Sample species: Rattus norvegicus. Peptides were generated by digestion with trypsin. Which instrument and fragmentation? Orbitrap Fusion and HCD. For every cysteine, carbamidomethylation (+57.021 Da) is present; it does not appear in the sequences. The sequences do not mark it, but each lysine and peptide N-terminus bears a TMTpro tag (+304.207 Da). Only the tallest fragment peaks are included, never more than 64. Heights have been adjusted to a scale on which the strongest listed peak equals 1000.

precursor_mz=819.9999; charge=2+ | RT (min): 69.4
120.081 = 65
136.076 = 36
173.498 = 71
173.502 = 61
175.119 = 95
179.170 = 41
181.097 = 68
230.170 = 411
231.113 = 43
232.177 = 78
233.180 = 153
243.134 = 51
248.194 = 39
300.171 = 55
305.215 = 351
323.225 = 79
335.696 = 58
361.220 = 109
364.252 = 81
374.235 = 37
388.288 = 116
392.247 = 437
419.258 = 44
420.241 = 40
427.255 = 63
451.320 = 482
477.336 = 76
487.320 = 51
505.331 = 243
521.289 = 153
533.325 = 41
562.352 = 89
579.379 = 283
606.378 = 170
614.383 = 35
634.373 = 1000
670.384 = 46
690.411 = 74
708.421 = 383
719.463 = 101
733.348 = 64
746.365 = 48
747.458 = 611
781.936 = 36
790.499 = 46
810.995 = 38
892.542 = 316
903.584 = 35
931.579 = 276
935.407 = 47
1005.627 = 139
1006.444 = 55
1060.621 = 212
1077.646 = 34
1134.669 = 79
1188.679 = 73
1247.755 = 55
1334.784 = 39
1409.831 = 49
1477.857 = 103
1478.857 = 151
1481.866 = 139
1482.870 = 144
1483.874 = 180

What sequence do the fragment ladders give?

Precursor: m/z 819.9999; charge: 2+; neutral mass: 1637.985 Da.

y series, reading in from the C-terminus, initial value water plus a proton (19.018):
y1 451.320: +432.302 = K(+304.21)
y2 579.379: +128.059 = Q
y3 708.421: +129.042 = E
y5 892.542: +184.121 = a gap consistent with A + L/I
y6 1005.627: +113.085 = L/I
y7 1134.669: +129.042 = E
y8 1247.755: +113.086 = L/I
Delta mass, final y ion to intact peptide (MH+): 391.24 = S with the terminal +304.21

From a start of one proton (1.007), the b ions read from the N-terminal end:
b1 392.247: +391.240 = S with the terminal +304.21
b2 505.331: +113.084 = L/I
b3 634.373: +129.042 = E
b4 747.458: +113.085 = L/I
b6 931.579: +184.121 = a gap consistent with A + L/I
b7 1060.621: +129.042 = E
b8 1188.679: +128.058 = Q
Remainder from the last b ion to MH+ minus water: 432.30 = K(+304.21)

That gives SLEL{184.121}EQK; these steps do not settle the rest. L stands for leucine or isoleucine, which have the same mass.

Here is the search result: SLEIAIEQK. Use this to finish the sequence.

- AI: calculated 184.121, observed 184.121
The whole peptide comes to 1637.985 Da, against 1637.985 measured.

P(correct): 99%
Matched peaks: 243.134 [internal LE] | 305.215 [tag ion] | 364.252 [a1] | 392.247 [b1] | 427.255 [internal LEIA] | 451.320 [y1] | 477.336 [a2] | 487.320 [b2-H2O] | 505.331 [b2] | 562.352 [y2-NH3] | 579.379 [y2] | 606.378 [a3] | 634.373 [b3] | 690.411 [y3-H2O] | 708.421 [y3] | 719.463 [a4] | 747.458 [b4] | 810.995 [p-H2O++] | 892.542 [y5] | 903.584 [a6] | 931.579 [b6] | 1005.627 [y6] | 1060.621 [b7] | 1134.669 [y7] | 1188.679 [b8] | 1247.755 [y8]